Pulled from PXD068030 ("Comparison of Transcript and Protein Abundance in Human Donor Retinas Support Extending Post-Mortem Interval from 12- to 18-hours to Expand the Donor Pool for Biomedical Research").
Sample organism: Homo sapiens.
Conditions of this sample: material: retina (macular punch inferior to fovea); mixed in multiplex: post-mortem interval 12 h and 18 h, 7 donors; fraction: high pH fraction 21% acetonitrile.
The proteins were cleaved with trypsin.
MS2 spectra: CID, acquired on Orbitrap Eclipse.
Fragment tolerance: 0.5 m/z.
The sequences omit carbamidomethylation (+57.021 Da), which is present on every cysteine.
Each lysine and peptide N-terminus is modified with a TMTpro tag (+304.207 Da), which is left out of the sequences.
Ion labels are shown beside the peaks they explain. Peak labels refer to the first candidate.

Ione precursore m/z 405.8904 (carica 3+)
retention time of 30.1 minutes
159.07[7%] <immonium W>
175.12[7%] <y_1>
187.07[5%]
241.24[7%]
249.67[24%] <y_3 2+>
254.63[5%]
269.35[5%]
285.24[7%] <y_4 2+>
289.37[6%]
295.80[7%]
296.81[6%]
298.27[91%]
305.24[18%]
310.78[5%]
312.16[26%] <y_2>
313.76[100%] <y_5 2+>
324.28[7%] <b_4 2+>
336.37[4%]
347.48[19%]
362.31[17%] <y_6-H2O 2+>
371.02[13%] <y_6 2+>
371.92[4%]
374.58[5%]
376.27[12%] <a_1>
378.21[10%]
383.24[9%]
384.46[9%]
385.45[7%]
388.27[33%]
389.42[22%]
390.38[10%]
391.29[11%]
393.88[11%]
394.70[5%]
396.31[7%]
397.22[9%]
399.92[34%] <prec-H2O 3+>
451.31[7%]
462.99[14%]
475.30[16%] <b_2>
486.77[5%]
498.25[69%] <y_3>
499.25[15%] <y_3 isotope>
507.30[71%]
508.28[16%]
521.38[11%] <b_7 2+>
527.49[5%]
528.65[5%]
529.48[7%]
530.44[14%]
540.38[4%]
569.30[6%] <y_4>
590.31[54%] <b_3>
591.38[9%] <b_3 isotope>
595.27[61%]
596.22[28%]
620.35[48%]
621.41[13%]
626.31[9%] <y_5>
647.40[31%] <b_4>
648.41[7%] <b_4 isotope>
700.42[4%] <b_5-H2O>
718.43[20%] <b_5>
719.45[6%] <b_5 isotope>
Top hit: VADGAWHR
Confidence: secure
Close rivals: -
Modifications: only the fixed ones; Elemental formula: C48[13C]7H83N15[15N]2O14; Matched intensity: 45%; Backbone bonds with an ion: 6 of 7; Species: Homo sapiens; Observed mass: 1214.649 Da